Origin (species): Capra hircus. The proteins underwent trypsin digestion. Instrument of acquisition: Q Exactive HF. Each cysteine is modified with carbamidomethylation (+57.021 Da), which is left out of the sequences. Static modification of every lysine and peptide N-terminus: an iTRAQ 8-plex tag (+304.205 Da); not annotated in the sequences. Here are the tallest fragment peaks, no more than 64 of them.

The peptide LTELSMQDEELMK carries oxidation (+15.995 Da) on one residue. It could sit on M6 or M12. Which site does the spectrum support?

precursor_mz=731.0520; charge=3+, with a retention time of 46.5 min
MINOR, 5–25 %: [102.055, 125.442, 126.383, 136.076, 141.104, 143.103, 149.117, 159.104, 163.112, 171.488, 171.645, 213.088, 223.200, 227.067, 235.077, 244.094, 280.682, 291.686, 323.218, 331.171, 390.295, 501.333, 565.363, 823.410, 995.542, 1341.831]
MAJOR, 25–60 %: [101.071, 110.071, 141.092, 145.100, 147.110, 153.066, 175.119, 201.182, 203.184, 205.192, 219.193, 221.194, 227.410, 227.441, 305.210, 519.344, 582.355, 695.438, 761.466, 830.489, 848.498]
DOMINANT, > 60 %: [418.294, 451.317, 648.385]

The answer is M6, corresponding to LTELSM(ox)QDEELMK. The site that agrees with y2+ at 582.355, y3+ at 695.438 and b6+ at 995.542 is M6 and not M12.

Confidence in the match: firm
Fragment annotation: 101.071 = Q immonium | 102.055 = E immonium | 291.686 = y2++ | 305.210 = cleaved tag | 390.295 = a1+ | 418.294 = b1+ | 451.317 = y1+ | 501.333 = b2-H2O+ | 519.344 = b2+ | 582.355 = y2+ | 648.385 = b3+ | 695.438 = y3+ | 761.466 = b4+ | 830.489 = b5-H2O+ | 848.498 = b5+ | 995.542 = b6+